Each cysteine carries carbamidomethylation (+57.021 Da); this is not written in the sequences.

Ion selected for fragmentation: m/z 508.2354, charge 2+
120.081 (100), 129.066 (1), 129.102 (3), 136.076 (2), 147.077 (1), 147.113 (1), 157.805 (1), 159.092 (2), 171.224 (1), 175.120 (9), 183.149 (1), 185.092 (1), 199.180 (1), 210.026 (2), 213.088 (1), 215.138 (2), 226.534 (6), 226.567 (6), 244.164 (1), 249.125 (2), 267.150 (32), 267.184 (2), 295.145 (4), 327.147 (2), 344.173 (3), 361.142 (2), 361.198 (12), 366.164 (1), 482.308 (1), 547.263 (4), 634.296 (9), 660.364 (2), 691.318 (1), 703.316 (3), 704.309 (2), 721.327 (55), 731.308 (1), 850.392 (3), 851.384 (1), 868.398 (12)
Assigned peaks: 120.081 is imm(F); 159.092 is imm(W); 175.120 is y1; 267.150 is a2; 295.145 is b2; 344.173 is y2-NH3; 361.198 is y2; 547.263 is y4; 634.296 is y5; 703.316 is y6-H2O; 704.309 is y6-NH3; 721.327 is y6; 850.392 is y7-H2O; 868.398 is y7
Likeliest peptide: FFSSGEWR
Est. probability: 99%
PTMs: none
Calculated mass: 1014.4559 Da
Precursor mass error: +0.3 ppm
Matched intensity: 83%
From protein: fumarate reductase (NADH) (FOMPIDRAFT_1025451, S8FCR1)
Residues: 372-379
Neutral mass: 1014.456 Da

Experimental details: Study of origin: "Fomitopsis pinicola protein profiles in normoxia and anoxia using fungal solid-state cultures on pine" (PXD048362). This sample is of Fomitopsis pinicola origin. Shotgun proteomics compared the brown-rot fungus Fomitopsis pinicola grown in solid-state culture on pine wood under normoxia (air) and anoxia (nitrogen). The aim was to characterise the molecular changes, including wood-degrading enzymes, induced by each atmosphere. The digestion used trypsin. These spectra were measured on Orbitrap Exploris 480.